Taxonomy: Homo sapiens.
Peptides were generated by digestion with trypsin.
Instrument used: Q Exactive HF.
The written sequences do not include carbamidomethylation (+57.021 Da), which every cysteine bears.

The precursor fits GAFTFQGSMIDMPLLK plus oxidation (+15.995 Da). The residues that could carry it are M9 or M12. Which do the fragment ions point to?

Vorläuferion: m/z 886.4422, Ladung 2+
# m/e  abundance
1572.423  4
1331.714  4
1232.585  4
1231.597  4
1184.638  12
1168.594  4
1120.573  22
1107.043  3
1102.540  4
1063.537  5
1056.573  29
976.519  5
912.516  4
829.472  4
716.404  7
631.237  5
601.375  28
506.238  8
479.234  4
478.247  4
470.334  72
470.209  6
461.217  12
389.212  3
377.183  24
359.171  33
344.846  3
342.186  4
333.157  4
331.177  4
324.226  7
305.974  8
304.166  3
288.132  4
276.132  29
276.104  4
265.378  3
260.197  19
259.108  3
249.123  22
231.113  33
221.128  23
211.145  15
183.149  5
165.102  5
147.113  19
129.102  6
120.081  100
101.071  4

The peptide is GAFTFQGSM(+15.99)IDMPLLK, with the modification on M9. On the basis of y(5) at 601.375 and y(6) at 716.404, the site that fits is M9, not M12.

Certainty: 0.99
Fragment ions:
m/z 147.11: y(1)
m/z 260.20: y(2)
m/z 470.33: y(4)
m/z 601.38: y(5)
m/z 716.40: y(6)
m/z 976.52: y(8)
m/z 1120.57: y(10)
m/z 276.13: b(3)
m/z 377.18: b(4)
m/z 129.10: y(1)-H2O
m/z 1056.57: y(10)-CH4SO
m/z 1184.64: y(11)-CH4SO
m/z 1231.60: y(11)-NH3
m/z 359.17: b(4)-H2O
m/z 506.24: b(5)-H2O
m/z 101.07: a(2)
m/z 183.15: int PL-CO
m/z 211.15: int PL
m/z 221.13: int FT-CO
m/z 231.11: int FT-H2O
m/z 249.12: int FT
m/z 324.23: int PLL
m/z 333.16: int FQG
m/z 342.19: int MPL
m/z 120.08: immonium F